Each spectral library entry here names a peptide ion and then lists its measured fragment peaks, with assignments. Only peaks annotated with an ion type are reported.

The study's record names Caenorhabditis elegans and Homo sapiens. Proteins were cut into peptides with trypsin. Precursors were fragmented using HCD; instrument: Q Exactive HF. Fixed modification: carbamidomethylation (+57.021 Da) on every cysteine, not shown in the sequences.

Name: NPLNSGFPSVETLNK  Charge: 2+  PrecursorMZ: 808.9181
120.081:217 immonium F
129.102:334 y1-H2O
130.086:138 y1-NH3
147.113:236 y1
167.082:81 int PS-H2O
183.149:276 int PL-CO
184.108:248 a2
185.092:76 int PS
187.145:70 int TL-CO
195.076:215 b2-NH3
197.128:76 int TL-H2O
201.123:117 int VE-CO
202.081:85 int NS
211.144:174 int PL
212.103:556 b2
215.139:136 int TL
228.134:103 int LN
229.119:76 int VE
244.129:132 y2-NH3
259.104:76 int NSG
261.156:363 y2
266.150:353 int PSV-H2O
284.160:89 int PSV
307.176:344 b3-H2O
308.160:676 b3-NH3
325.187:823 b3
374.239:130 y3
413.202:260 int PSVE
422.202:136 b4-NH3
439.231:129 b4
444.248:97 y8²⁺
475.289:287 y4
514.252:115 int PSVET
526.262:69 b5
604.329:264 y5
616.307:72 int PLNSGF
627.333:77 int PSVETL
703.397:94 y6
713.329:82 b7-NH3
869.470:83 y8-H2O
870.466:97 y8-NH3
887.485:999 y8
1034.560:102 y9
1091.577:245 y10
1178.601:269 y11
1275.623:111 y12-NH3
1292.649:363 y12
1405.721:75 y13
Confidence: high, 99%

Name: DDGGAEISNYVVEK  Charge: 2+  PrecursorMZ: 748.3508
129.066:201 int GA
129.103:530 y1-H2O
130.087:354 y1-NH3
136.076:482 immonium Y
147.113:689 y1
186.088:241 int GGA
201.087:361 int AE
201.123:224 int IS
203.066:292 a2
230.077:273 int DGG
231.061:575 b2
258.110:155 int GAE
258.145:382 y2-H2O
276.156:517 y2
288.082:255 b3
301.115:214 int DGGA
315.130:249 int GGAE
327.094:240 b4-H2O
345.104:510 b4
365.145:384 int SNY
375.223:662 y3
388.148:191 a5
398.130:237 b5-H2O
416.140:286 b5
464.214:351 int SNYV
474.292:348 y4
545.183:203 b6
637.354:177 y5
751.399:218 y6
838.433:999 y7
951.514:566 y8
1080.561:452 y9
Confidence: high, 99%

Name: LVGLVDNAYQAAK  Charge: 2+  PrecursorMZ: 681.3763
101.071:127 immonium Q
129.102:187 y1-H2O
130.087:104 y1-NH3
136.076:510 immonium Y
143.118:200 int GL-CO
147.113:216 y1
158.092:62 int NA-CO
171.113:128 int GL
185.165:999 a2
186.087:174 int NA
201.124:221 y2-NH3
213.160:440 b2
218.150:98 y2
270.181:597 b3
289.186:110 y3
301.115:100 int DNA
355.270:139 a4
383.266:54 b4
400.219:64 y4-NH3
417.249:121 y4
580.311:136 y5
651.343:71 y6
765.385:128 y7
880.417:301 y8
979.484:255 y9
1149.589:243 y11
Confidence: high, 99%

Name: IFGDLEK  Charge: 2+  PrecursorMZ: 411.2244
84.045:32 immonium E-H2O
84.081:96 immonium K-NH3
86.097:999 immonium L/I
88.040:11 immonium D
102.056:30 immonium E
120.081:446 immonium F
129.102:143 y1-H2O
130.087:89 y1-NH3
147.113:191 y1
201.124:34 int DL-CO
205.099:13 int FG
215.139:14 int LE-CO
229.118:15 int DL
233.165:200 a2
243.134:39 int LE
258.145:96 y2-H2O
261.160:61 b2
276.156:83 y2
286.139:60 int GDL
320.124:121 int FGD
358.163:11 int DLE
389.240:70 y3
405.216:31 a4
415.184:22 int GDLE
433.209:16 b4
504.267:19 y4
561.288:133 y5
708.358:137 y6
Confidence: high, 99%